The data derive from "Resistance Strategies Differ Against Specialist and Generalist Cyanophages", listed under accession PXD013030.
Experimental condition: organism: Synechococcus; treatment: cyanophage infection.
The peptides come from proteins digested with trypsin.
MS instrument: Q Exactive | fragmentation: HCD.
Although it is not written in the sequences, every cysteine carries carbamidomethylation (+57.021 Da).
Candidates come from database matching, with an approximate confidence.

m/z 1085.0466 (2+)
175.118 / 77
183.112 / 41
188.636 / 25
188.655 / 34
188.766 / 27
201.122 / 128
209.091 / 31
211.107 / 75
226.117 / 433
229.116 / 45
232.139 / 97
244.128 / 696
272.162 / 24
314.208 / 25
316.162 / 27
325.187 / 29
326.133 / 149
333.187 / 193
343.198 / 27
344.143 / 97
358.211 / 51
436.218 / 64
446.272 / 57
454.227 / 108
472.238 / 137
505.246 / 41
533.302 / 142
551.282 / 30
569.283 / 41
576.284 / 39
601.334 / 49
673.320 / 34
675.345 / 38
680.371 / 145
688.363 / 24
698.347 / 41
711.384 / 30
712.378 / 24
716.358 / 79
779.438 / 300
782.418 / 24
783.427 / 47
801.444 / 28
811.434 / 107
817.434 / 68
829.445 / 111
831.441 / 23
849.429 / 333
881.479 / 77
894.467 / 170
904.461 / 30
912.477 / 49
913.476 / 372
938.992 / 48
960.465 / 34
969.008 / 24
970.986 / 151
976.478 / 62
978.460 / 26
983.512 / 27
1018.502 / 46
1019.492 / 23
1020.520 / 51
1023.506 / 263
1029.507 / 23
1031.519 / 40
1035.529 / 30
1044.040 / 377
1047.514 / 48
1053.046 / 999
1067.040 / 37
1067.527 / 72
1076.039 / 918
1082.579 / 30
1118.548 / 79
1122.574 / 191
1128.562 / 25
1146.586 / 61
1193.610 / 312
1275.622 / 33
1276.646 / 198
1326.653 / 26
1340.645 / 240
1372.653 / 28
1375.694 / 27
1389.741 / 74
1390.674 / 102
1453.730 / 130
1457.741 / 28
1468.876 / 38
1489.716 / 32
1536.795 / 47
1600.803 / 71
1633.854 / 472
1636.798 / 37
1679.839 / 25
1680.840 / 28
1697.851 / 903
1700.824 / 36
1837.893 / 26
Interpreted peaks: 175.118 y1 +R, 232.139 y2 +G, 333.187 y3 +T, 446.272 y4 +I, 533.302 y5 +S, 680.371 y6 +F, 779.438 y7 +V, 894.467 y8 +D, 1023.506 y9 +E, 1122.574 y10 +V, 1193.610 y11 +A, 1340.645 y12 +M[Oxidation], 1453.730 y13 +L, 1600.803 y14 +F, 1697.851 y15 +P, 849.429 y15^2, 913.476 y16^2 +K, 970.986 y17^2 +D, 1020.520 y18^2 +V, 229.116 b2 +EV, 344.143 b3 +D, 472.238 b4 +K, 716.358 b6 +PF, 829.445 b7 +L, 976.478 b8 +M[Oxidation], 1047.514 b9 +A, 1146.586 b10 +V, 1275.622 b11 +E, 1489.716 b13 +DV, 1636.798 b14 +F, 316.162 y3-17, 1276.646 y12-64, 1536.795 y14-64, 1633.854 y15-64, 1679.839 y15-18, 817.434 y15-64^2, 881.479 y16-64^2, 938.992 y17-64^2, 211.107 b2-18, 326.133 b3-18, 454.227 b4-18, 551.282 b5-18, 698.347 b6-18, 811.434 b7-18, 912.477 b8-64, 983.512 b9-64, 1029.507 b9-18, 1082.579 b10-64, 1128.562 b10-18, 1326.653 b12-64, 960.465 b17-18^2, 201.122 a2, 688.363 a6, 801.444 a7, 1053.046 precursor-64^2, 1076.039 precursor-18^2, 244.128 internal-DK, 343.198 internal-VDK, 358.211 internal-PFL, 505.246 internal-PFLM[Oxidation], 576.284 internal-PFLM[Oxidation]A, 1680.840 y15-18+i
Top candidate: EVDKPFLM[Oxidation]AVEDVFSITGR, 99%
Modifications: oxidation on M8
Chemical formula: C97H153N23O31S
Theoretical neutral mass: 2168.0824 Da
Error: -1.7 ppm
Explained intensity: 81%
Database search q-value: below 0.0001
Measured neutral mass: 2168.079 Da
Order taken from the database: none